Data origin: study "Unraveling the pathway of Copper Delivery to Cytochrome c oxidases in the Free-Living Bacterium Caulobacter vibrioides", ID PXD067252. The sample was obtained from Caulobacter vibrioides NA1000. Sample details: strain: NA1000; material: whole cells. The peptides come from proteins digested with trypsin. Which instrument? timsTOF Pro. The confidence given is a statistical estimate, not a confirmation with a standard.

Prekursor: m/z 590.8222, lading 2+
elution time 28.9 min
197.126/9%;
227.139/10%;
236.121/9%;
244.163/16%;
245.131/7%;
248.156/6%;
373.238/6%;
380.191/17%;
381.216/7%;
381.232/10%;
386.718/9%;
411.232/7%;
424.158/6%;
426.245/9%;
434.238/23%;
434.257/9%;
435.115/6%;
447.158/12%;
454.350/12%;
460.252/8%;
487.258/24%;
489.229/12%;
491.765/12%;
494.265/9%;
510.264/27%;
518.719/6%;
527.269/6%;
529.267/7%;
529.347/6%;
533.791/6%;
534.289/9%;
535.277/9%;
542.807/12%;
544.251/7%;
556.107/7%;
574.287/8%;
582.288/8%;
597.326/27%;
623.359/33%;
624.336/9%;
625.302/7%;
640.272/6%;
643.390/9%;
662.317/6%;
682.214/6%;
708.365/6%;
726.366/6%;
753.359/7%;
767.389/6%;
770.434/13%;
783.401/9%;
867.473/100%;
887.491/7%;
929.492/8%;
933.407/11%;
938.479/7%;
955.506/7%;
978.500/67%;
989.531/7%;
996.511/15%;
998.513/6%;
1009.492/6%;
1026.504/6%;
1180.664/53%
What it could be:
1) LAEPFLEHPK, probability 99%
Modified residues: none
Elemental formula: C56H85N13O15
Explained intensity: 44%
Bonds covered: 8 of 9
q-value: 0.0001
Observed mass: 1179.630 Da
Matched peaks:
y2: 244.163
y3: 381.232
y4: 510.264
y5: 623.359
y6: 770.434
y7: 867.473
y7²⁺: 434.238
y8: 996.511
y9²⁺: 534.289
y2-NH3: 227.139
y8-H2O: 978.500
int. LEH: 380.191
int. EPFL: 487.258